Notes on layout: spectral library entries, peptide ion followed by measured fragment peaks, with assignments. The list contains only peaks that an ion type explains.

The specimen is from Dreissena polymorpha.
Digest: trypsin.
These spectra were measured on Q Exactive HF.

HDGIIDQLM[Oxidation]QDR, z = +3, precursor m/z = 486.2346
101.071 26 immonium Q
110.071 100 immonium H
158.093 8 y1-NH3
175.119 55 y1
253.093 40 b2
310.114 27 b3
395.201 35 a4
401.180 10 y3-NH3
418.206 15 y3
423.198 79 b4
536.282 28 b5
565.238 28 y4
614.327 29 y5-CH4SO
651.308 15 b6
678.321 11 y5
Probability: 0.99

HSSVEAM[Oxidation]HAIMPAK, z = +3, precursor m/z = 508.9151
110.072 88 immonium H
129.102 100 y1-H2O
130.086 35 y1-NH3
147.113 50 y1
201.124 9 y2-NH3
218.150 8 y2
225.098 16 b2
315.203 40 y3
384.213 9 y7++
446.245 11 y4
448.189 19 b8++
483.708 29 b9++
487.583 6 precursor-CH4SO+++
487.916 6 precursor-CH4SO+++ 13C
540.248 24 b5
611.272 12 b6
630.359 13 y6
694.314 6 b7-CH4SO
758.316 7 b7
Probability: 0.99

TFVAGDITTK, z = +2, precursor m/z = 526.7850
74.061 5 a1
84.081 8 immonium K-NH3
86.097 36 immonium L/I
120.081 16 immonium F
129.102 15 y1-H2O
130.086 1 y1-NH3
143.117 3 int(VA-CO)
147.113 6 y1
171.112 4 int(VA)
187.144 1 int(IT-CO)
215.138 2 int(IT)
221.128 100 a2
230.150 3 y2-H2O
244.093 5 int(AGD)
248.161 9 y2
249.123 34 b2
330.179 1 b3-H2O
343.161 5 int(VAGD)
348.190 4 b3
349.208 14 y3
357.175 2 int(AGDI)
462.289 9 y4
634.341 9 y6
687.362 1 y7-H2O
705.377 22 y7
804.446 19 y8
Probability: 0.99